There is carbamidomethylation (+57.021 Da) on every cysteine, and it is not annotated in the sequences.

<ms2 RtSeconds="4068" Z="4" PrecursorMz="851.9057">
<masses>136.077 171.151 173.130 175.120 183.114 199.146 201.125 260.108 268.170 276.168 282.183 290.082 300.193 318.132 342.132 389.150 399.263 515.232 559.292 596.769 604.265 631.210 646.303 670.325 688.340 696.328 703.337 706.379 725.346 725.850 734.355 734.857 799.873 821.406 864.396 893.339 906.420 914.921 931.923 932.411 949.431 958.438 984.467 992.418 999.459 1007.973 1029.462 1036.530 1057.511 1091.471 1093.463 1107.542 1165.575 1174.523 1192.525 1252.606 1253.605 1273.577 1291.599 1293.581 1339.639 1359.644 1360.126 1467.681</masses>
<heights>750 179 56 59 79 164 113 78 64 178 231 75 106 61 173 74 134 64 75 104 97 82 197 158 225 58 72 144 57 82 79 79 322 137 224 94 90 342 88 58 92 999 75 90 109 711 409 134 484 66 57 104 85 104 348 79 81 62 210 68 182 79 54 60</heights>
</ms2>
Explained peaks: 136.077 is imm. Y; 171.151 is int(VV-CO); 173.130 is a2; 175.120 is y1; 183.114 is b2-H2O; 199.146 is int(VV); 201.125 is b2; 260.108 is int(VC); 276.168 is y2; 282.183 is b3-H2O; 290.082 is int(CE); 300.193 is b3; 318.132 is int(STE); 342.132 is int(PED); 389.150 is int(VCE); 399.263 is b4; 559.292 is b5; 604.265 is int(PEDYV); 670.325 is y12 2+; 688.340 is b6; 703.337 is int(PEDYVV); 706.379 is y6; 725.346 is y13-H2O 2+; 725.850 is y13-NH3 2+; 734.355 is y13 2+; 734.857 is y13 2+ M+1; 799.873 is y14 2+; 821.406 is y7; 864.396 is y15 2+; 906.420 is y24 3+; 914.921 is y16 2+; 949.431 is y25 3+; 958.438 is y17 2+; 999.459 is y18-NH3 2+; 1007.973 is y18 2+; 1029.462 is b9; 1036.530 is y9; 1057.511 is y19 2+; 1165.575 is y10; 1174.523 is b10-H2O; 1192.525 is b10; 1252.606 is y11; 1253.605 is y11 M+1; 1273.577 is b11-H2O; 1291.599 is b11; 1339.639 is y12
Leading candidate: VTVVCEPEDYVVVSTEMQSSESKDTSLETR [0.99]
Modified residues: only the fixed ones
Formula: C141H230N36O57S2
Theoretical neutral mass: 3403.5647 Da
Error: +8.5 ppm
Explained intensity: 86%
Source protein: Bifunctional purine biosynthesis protein ATIC (ATIC, P31939)
Stretches of unproven order: V1-T2, P7-D9, S22-K23, T25-E28

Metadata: The sample was taken from Homo sapiens. Recorded for this sample: extract: whole proteome; method: triplex SILAC (light/medium/heavy), basic reversed-phase fractionation, Q Exactive; silac mix: light DMSO, medium lenalidomide 1 uM, heavy lenalidomide 10 uM; fraction: 18. Proteolytic enzyme: trypsin. Fragmentation | HCD.